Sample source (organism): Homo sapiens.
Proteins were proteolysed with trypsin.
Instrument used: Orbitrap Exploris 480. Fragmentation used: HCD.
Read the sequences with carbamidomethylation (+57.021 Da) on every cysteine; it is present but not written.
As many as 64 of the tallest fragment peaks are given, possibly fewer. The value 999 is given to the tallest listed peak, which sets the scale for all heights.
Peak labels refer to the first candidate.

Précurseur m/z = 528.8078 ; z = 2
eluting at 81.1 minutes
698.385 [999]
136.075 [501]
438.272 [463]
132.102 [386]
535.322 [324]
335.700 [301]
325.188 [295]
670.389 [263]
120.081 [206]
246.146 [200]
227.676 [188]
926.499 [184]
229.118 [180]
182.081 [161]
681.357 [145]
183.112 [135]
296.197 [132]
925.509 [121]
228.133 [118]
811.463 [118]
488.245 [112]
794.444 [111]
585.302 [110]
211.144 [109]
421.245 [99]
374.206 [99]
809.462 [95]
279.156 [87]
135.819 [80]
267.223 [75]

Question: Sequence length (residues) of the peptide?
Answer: The peptide has 9 residues.

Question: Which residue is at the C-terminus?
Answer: Leucine or isoleucine (L/I).

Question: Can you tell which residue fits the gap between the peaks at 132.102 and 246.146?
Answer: Observed difference: 114.044. Matching residue: asparagine (N). Residue mass: 114.043.

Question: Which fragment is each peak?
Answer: 132.102 (y1), 246.146 (y2), 211.144 (b2), 438.272 (b4), 535.322 (b5), 698.385 (b6), 811.463 (b7), 925.509 (b8), 228.133 (y2-H2O), 229.118 (y2-NH3), 926.499 (y8-NH3), 421.245 (b4-NH3), 681.357 (b6-NH3), 794.444 (b7-NH3), 670.389 (a6), 325.188 (int(PLN)), 374.206 (int(PYL)), 585.302 (int(PLNPY)), 136.075 (imm. Y)

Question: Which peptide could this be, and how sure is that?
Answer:
1. IPLNPYLNL [95%]